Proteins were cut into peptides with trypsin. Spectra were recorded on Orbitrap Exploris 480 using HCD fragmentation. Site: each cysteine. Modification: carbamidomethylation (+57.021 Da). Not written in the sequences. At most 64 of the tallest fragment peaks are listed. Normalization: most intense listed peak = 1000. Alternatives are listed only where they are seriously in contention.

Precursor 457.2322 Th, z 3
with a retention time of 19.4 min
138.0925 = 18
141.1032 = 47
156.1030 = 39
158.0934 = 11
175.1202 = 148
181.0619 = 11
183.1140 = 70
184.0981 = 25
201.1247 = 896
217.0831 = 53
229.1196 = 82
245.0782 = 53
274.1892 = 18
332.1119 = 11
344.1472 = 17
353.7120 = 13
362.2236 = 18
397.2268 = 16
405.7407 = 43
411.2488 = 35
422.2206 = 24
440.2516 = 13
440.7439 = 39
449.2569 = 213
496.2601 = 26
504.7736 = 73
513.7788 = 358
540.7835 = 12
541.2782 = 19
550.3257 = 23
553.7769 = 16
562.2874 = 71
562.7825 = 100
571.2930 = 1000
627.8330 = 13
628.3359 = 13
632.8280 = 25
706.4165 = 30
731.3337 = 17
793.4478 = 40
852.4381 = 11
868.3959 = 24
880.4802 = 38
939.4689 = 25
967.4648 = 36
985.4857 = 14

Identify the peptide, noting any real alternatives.
DLDESSGVRHVR
Confidence: secure, 99%
Other contenders: none close

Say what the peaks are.
158.0934 is y1-NH3; 175.1202 is y1; 201.1247 is a2; 217.0831 is ES internal; 229.1196 is b2; 245.0782 is DE internal; 274.1892 is y2; 332.1119 is DES internal; 344.1472 is b3; 353.7120 is y6-NH3++; 362.2236 is y6++; 397.2268 is y7-NH3++; 405.7407 is y7++; 411.2488 is y3; 440.2516 is y8-H2O++; 440.7439 is y8-NH3++; 449.2569 is y8++; 504.7736 is y9-H2O++; 513.7788 is y9++; 550.3257 is y4-NH3; 562.2874 is y10-H2O++; 562.7825 is y10-NH3++; 571.2930 is y10++; 627.8330 is y11++; 628.3359 is y11++ 13C; 706.4165 is y6-NH3; 793.4478 is y7-NH3; 880.4802 is y8-NH3

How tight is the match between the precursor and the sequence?
Calc. m/z 457.2321, error +0.1 ppm.